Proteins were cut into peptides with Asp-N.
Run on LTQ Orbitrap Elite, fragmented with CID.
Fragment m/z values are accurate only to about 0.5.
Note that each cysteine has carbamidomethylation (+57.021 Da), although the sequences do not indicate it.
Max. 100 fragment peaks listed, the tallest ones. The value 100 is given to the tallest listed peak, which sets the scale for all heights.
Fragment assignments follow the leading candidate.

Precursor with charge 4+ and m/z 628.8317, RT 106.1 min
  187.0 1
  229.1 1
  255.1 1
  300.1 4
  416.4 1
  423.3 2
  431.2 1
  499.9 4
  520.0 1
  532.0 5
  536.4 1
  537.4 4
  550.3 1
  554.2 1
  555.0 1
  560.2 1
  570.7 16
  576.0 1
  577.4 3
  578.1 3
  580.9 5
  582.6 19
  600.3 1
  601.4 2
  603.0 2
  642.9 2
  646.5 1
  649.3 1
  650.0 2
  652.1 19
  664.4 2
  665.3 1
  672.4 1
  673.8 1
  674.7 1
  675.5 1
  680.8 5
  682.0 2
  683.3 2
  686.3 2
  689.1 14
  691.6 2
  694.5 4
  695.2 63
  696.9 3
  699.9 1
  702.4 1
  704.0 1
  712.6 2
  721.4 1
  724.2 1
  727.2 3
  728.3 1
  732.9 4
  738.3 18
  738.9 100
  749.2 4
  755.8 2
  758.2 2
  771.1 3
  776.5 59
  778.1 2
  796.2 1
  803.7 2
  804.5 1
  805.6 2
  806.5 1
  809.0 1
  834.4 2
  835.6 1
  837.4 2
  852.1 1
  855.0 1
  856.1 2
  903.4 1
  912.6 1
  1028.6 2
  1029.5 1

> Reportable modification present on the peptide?
No, there is none to report.

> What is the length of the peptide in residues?
Number of residues: 22.

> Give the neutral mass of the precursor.
2511.298 Da [(m/z − 1.00728) × 4].

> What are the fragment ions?
749.2 (y13^2), 570.7 (y15^3 +VL), 652.1 (y17^3 +MI), 776.5 (y20^3 +LME), 300.1 (b3 +DAL), 577.4 (b10^2), 689.1 (y18-H2O^3 or y18-NH3^3)

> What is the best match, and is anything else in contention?
DALMEMIVLHLPSPKTAQQYRA (prob. 99%)